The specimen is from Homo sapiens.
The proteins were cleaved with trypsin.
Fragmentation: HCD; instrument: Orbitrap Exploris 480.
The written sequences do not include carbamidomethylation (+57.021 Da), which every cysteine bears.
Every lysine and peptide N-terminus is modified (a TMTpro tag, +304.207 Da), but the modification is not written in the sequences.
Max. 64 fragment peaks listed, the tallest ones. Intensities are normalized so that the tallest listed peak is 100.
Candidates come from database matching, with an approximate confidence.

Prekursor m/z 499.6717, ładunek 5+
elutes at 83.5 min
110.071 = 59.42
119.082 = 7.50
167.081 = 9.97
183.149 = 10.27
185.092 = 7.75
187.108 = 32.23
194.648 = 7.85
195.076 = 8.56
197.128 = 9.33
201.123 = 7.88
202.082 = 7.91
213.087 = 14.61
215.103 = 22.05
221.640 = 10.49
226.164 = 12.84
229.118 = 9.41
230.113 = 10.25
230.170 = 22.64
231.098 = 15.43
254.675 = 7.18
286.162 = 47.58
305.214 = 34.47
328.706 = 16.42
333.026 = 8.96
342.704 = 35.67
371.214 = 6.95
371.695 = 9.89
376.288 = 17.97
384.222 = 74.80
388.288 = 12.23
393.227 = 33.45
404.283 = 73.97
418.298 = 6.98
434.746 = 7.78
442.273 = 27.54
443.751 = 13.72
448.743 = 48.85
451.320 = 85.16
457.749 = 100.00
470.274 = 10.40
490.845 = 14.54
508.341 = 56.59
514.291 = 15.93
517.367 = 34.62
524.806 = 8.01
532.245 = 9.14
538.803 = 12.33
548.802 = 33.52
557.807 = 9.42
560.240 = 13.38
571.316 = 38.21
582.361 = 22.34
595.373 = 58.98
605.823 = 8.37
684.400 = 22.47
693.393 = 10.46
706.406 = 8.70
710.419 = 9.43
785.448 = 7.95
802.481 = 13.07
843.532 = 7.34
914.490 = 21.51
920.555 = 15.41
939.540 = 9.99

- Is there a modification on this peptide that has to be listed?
  No.

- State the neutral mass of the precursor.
  2493.322 Da, found by subtracting 1.00728 from the m/z and multiplying the difference by 5.

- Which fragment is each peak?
  451.32 -> y_1 | 226.16 -> y_1²⁺ | 508.34 -> y_2 | 254.68 -> y_2²⁺ | 595.37 -> y_3 | 442.27 -> b_1 | 221.64 -> b_1²⁺ | 571.32 -> b_2 | 286.16 -> b_2²⁺ | 684.40 -> b_3 | 342.70 -> b_3²⁺ | 785.45 -> b_4 | 393.23 -> b_4²⁺ | 914.49 -> b_5 | 457.75 -> b_5²⁺ | 514.29 -> b_6²⁺ | 557.81 -> b_7²⁺ | 706.41 -> y_4-NH3 | 384.22 -> b_4-H2O²⁺ | 448.74 -> b_5-H2O²⁺ | 548.80 -> b_7-H2O²⁺ | 605.82 -> b_8-H2O²⁺ | 187.11 -> internal-VD-CO | 201.12 -> internal-IS | 202.08 -> internal-SN | 213.09 -> internal-TE-H2O | 215.10 -> internal-VD | 229.12 -> internal-VE | 230.11 -> internal-TQ | 231.10 -> internal-TE | 110.07 -> immonium H | 305.21 -> intact tag

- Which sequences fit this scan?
  HELTEISNVDVETQSGK, 99%

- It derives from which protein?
  Neuroblast differentiation-associated protein AHNAK (AHNAK, Q09666), residues 187 to 203.